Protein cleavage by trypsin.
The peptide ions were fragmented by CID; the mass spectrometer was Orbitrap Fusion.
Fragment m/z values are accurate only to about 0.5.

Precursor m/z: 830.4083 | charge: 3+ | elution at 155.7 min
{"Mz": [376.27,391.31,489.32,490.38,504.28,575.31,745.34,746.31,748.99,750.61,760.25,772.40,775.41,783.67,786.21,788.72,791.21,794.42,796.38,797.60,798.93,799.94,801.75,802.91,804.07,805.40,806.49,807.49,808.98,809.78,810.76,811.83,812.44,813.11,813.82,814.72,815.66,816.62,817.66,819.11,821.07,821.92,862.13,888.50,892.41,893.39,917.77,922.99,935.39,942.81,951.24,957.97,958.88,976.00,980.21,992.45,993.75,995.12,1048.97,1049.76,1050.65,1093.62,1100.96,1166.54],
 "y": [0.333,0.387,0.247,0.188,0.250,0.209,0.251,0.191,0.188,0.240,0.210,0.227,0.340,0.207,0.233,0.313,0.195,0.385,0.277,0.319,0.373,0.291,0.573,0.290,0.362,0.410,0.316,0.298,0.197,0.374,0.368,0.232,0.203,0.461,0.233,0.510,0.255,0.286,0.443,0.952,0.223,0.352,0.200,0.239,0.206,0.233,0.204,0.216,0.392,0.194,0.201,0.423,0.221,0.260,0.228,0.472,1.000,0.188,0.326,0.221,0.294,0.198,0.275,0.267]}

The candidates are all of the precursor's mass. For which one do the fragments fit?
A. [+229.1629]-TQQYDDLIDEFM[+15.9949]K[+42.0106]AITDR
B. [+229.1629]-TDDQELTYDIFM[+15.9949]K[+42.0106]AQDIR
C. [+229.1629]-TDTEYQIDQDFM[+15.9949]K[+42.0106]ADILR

A
Matching the b and y ions to the spectrum gives 13 for A, 2 for B and 1 for C.

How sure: firm
Explained peaks: 391.31 -> y3, 504.28 -> y4, 575.31 -> y5, 745.34 -> y6, 813.11 -> y13(2+), 892.41 -> y7, 957.97 -> b13(2+), 993.75 -> b14(2+), 1093.62 -> b7, 1100.96 -> b16(2+)